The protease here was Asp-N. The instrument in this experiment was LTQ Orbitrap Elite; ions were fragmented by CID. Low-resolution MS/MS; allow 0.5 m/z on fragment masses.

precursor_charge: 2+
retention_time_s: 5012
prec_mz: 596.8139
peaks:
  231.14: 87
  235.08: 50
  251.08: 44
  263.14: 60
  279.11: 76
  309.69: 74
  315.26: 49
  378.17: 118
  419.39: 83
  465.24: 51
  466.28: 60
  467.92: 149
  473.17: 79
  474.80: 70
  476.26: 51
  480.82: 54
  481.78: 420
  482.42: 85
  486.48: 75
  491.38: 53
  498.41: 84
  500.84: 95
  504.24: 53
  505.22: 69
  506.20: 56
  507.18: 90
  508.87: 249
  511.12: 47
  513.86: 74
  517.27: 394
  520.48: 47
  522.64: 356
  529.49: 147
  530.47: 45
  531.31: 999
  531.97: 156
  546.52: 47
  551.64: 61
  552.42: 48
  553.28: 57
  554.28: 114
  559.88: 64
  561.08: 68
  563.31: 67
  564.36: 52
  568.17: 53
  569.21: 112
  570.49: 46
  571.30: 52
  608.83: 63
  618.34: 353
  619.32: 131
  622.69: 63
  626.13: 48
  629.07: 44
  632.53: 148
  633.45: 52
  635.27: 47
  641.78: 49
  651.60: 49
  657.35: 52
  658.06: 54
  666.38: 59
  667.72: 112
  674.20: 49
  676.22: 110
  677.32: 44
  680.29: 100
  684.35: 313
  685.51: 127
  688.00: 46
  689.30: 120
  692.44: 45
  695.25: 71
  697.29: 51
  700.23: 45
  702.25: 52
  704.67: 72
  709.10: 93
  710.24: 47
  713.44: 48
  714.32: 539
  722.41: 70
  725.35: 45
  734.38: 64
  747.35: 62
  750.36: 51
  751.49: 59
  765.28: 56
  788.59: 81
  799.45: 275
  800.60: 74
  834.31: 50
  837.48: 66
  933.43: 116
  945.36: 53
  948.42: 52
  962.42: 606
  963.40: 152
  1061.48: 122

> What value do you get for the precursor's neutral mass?
Subtract 1.00728 from the m/z and multiply the result by 2: 1191.613 Da.

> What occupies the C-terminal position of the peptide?
Leucine or isoleucine, symbol L/I.

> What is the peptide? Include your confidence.
DAKQQLDYVL
Confidence: very strong, 99%

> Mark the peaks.
m/z 531.31: b9²⁺
m/z 962.42: b8
m/z 481.78: b8²⁺
m/z 684.35: b6
m/z 799.45: b7
m/z 963.40: b8 iso1
m/z 685.51: b6 iso1
m/z 1061.48: b9
m/z 554.28: b5-NH3
m/z 231.14: y2
m/z 800.60: b7 iso1
m/z 666.38: b6-H2O
m/z 553.28: b5-H2O
m/z 945.36: b8-NH3
m/z 571.30: b5
m/z 750.36: y6
m/z 315.26: b3

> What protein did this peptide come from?
1,3-beta-glucanosyltransferase gas1 (gas1, Q9P378), residues 420 to 429.

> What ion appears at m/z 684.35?
m/z 684.35 is identified as b6, representing the first 6 residues (DAKQQL), charge 1+.

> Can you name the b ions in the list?
b3, b5, b6, b7, b8 and b9.

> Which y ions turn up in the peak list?
y2 and y6.